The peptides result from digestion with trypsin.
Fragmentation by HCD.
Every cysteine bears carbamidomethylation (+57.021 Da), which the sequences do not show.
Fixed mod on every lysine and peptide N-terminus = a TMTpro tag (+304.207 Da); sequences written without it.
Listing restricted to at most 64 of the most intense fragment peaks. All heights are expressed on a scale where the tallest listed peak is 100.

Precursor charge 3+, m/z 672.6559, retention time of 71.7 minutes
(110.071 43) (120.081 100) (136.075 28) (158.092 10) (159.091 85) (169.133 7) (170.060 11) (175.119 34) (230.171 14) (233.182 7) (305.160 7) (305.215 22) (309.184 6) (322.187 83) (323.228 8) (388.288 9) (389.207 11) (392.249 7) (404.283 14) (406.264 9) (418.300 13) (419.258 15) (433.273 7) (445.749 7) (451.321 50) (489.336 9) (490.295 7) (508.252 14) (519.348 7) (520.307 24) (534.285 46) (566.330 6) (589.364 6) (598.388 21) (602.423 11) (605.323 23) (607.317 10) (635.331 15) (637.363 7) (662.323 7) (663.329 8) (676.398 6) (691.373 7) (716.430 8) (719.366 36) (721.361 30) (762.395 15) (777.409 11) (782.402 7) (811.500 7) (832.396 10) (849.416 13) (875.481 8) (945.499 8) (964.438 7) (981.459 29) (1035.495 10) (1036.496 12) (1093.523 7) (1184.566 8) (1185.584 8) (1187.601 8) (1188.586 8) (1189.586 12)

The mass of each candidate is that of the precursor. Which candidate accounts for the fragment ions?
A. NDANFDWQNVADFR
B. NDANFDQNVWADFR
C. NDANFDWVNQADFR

Best fit: A

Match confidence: firm
Fragment annotation: 120.081 -> imm. F, 159.091 -> imm. W, 322.187 -> y2, 534.285 -> b2, 719.366 -> b4, 175.119 -> y1, 721.361 -> y6, 981.459 -> b6, 605.323 -> b3, 305.215 -> whole tag, 419.258 -> b1, 508.252 -> y4, 849.416 -> y7, 1036.496 -> y8 M+1, 832.396 -> y7-17, 607.317 -> y5, 158.092 -> y1-17, 1035.495 -> y8, 691.373 -> a4, 305.160 -> y2-17, 964.438 -> b6-17